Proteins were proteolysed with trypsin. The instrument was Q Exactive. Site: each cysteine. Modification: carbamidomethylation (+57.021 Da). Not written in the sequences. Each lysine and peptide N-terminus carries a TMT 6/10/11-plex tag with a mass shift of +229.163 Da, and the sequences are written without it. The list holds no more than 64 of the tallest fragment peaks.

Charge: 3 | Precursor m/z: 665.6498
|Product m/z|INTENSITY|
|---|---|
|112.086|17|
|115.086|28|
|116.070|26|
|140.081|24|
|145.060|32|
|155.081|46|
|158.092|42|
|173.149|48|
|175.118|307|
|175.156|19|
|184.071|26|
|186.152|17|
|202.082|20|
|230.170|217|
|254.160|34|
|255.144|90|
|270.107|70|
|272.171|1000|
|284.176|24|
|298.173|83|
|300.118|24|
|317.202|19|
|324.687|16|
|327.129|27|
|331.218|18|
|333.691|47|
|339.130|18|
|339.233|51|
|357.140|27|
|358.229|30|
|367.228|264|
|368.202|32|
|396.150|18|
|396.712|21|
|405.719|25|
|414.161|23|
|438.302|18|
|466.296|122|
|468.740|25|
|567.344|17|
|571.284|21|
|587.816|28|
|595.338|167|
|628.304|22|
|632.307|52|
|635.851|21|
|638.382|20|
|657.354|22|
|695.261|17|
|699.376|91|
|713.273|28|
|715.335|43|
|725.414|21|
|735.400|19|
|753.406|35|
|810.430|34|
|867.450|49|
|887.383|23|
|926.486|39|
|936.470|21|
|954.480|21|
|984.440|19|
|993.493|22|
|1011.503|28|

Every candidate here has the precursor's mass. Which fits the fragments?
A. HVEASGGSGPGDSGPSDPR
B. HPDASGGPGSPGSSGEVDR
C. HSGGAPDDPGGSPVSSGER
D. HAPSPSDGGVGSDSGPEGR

Choose A, HVEASGGSGPGDSGPSDPR. Matched b and y ions: 18 for A, 2 for B, 2 for C and 2 for D.

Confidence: 0.99
Peak annotations: y1 175.118 | y2 272.171 | y5 571.284 | y6 628.304 | y7 715.335 | y9 887.383 | y10 984.440 | b1 367.228 | b2 466.296 | b3 595.338 | b3 2+ 298.173 | b4 2+ 333.691 | b5 753.406 | b6 810.430 | b6 2+ 405.719 | b7 867.450 | b8 954.480 | b9 1011.503 | y1-NH3 158.092 | y2-H2O 254.160 | y2-NH3 255.144 | b4-H2O 2+ 324.687 | b5-H2O 735.400 | b5-H2O 2+ 368.202 | b6-H2O 2+ 396.712 | b8-H2O 936.470 | b8-H2O 2+ 468.740 | b9-H2O 993.493 | a1 339.233 | a2 438.302 | a3 567.344 | a5 725.414 | a8 926.486 | int SG 145.060 | int GP 155.081 | int SGG-H2O 184.071 | int SGG 202.082 | int PGD 270.107 | int PSD 300.118 | int GPGD 327.129 | int PGDS 357.140 | int PGDSG 414.161 | Imm-R-NH3 112.086 | intact tag 230.170